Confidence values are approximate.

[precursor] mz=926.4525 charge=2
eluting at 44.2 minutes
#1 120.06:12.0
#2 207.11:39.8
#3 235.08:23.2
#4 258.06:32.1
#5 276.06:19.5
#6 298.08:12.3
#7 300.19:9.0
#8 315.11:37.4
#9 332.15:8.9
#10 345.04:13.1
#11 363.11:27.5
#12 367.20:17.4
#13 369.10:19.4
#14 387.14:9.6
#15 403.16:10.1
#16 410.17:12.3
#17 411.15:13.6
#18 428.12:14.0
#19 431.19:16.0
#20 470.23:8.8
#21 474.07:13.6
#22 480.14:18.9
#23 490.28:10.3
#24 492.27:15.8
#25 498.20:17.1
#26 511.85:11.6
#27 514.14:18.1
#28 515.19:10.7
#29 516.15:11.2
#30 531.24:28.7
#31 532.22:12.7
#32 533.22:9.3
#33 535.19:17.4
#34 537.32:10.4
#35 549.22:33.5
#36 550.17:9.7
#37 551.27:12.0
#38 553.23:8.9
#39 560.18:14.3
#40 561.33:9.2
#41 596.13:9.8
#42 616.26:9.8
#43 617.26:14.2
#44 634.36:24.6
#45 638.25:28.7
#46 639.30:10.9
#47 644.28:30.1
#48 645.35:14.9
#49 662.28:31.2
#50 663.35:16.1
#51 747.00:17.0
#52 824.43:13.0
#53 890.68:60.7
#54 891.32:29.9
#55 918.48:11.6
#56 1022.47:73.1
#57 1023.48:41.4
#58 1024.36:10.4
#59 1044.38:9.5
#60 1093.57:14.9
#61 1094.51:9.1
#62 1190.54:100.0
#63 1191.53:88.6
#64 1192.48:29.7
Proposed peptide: SFQEGLPAPTSVTTSSDK
Estimated confidence: secure, 99%
Alternatives: none close
Modified residues: none | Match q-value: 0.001 | From protein: DNA damage-inducible protein 1 (DDI1, P40087) | Position in protein: 326-343 | Measured neutral mass: 1850.890 Da
Ion assignments: y5 (537.32); y6 (638.25); y8 (824.43); y10 (1022.47); y10^2 (511.85); y11 (1093.57); y12 (1190.54); b2 (235.08); b3 (363.11); b4 (492.27); b5 (549.22); b6 (662.28); y3-17 (332.15); b3-18 (345.04); b4-18 (474.07); b5-18 (531.24); b6-18 (644.28); a2 (207.11); a6 (634.36); imm(F) (120.06); b5 isotope (550.17); y6 isotope (639.30); b6 isotope (663.35); y10 isotope (1023.48); y11 isotope (1094.51); y12 isotope (1191.53)

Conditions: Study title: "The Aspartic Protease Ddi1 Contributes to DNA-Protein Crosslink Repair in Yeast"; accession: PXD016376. The biological source of the sample is Saccharomyces cerevisiae. Conditions of this sample: material: chromatin fraction. Proteolysis: trypsin. Fragmentation by HCD; spectra measured on Orbitrap Fusion. Fragment masses are of low resolution, good to about 0.5 m/z.